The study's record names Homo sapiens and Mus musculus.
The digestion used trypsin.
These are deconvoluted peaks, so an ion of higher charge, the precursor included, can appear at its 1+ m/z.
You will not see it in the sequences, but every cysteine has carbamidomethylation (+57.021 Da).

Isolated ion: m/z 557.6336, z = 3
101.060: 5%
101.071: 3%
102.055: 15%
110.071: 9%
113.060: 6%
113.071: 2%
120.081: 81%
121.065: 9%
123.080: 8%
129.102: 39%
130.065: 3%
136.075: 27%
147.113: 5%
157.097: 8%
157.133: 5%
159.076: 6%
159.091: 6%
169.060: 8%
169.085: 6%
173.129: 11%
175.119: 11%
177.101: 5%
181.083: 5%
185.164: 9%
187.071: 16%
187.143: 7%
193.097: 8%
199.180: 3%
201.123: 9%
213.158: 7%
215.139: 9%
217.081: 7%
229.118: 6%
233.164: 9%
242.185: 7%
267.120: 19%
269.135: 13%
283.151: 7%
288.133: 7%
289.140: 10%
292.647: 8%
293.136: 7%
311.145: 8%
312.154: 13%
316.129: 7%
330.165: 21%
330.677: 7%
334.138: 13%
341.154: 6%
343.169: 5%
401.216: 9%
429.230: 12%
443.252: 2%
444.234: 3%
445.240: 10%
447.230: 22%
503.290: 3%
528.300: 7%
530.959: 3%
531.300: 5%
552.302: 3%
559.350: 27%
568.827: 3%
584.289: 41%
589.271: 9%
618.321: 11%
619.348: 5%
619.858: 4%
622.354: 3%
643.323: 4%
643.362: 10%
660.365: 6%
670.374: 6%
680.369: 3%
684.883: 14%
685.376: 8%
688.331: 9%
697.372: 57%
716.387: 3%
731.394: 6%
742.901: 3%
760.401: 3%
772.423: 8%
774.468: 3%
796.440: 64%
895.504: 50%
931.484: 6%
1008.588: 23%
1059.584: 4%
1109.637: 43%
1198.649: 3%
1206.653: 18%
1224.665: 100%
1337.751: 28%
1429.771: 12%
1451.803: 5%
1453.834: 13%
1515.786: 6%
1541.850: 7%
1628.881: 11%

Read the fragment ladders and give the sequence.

With m/z 557.6336 and charge 3+, the precursor has a neutral mass of 1669.879 Da.

The y ladder begins at 19.018 (water plus a proton) and is read from the C-terminus:
y1 175.119: +156.101 = R
y? 584.289: +409.170 = unidentified residues
y? 697.372: +113.083 = L/I
y? 796.440: +99.068 = V
y? 895.504: +99.064 = V
y? 1008.588: +113.084 = L/I
y? 1109.637: +101.049 = T
y? 1337.751: +228.114 = a gap that may be D + L/I, or E + V (this step gives no order)
y? 1541.850: +204.099 = a gap that may be F + G (this step gives no order)
Intact peptide (MH+) less the final y ion: 129.04 = E

b series, N-terminal residue first, counted from a proton (1.007):
b? 187.071: +186.064 = a gap that may be W, or A + D, or E + G (this step gives no order)
b? 334.138: +147.067 = F
b? 447.230: +113.092 = L/I
b? 1224.665: +777.435 = unidentified residues

Joining the ladders at b 187.071 and y 1541.850: 57.03 = G
Joining the ladders at b 447.230 and y 1109.637: 115.03 = D
Joining the ladders at b 1224.665 and y 584.289: 137.06 = H
Joining the ladders at b 1224.665 and y 175.119: 272.11 = unidentified residues

These steps get as far as EGFLDTLVVLH[272.11 Da]R, leaving the gaps open. Read L as L or I.

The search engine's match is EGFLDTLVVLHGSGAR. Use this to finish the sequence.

272.11 = GSGA (calculated 272.112)
The peptide's calculated mass is 1669.879 Da.

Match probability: 0.99
Explained peaks:
102.055: a1
110.071: Imm-H
120.081: Imm-F
159.076: a2
169.060: b2-H2O
175.119: y1
185.164: internal LV-CO
187.071: b2
187.143: internal TL-CO
201.123: internal LD-CO
213.158: internal LV
215.139: internal TL
217.081: internal DT
229.118: internal LD
292.647: y6(2+)
312.154: internal LDT-H2O
316.129: b3-H2O
330.165: internal LDT
334.138: b3
429.230: internal DTLV
447.230: b4
584.289: y6
660.365: y13-H2O(2+)
697.372: y7
742.901: y14(2+)
796.440: y8
895.504: y9
1008.588: y10
1109.637: y11
1206.653: b11-H2O
1224.665: b11
1337.751: y13
1541.850: y15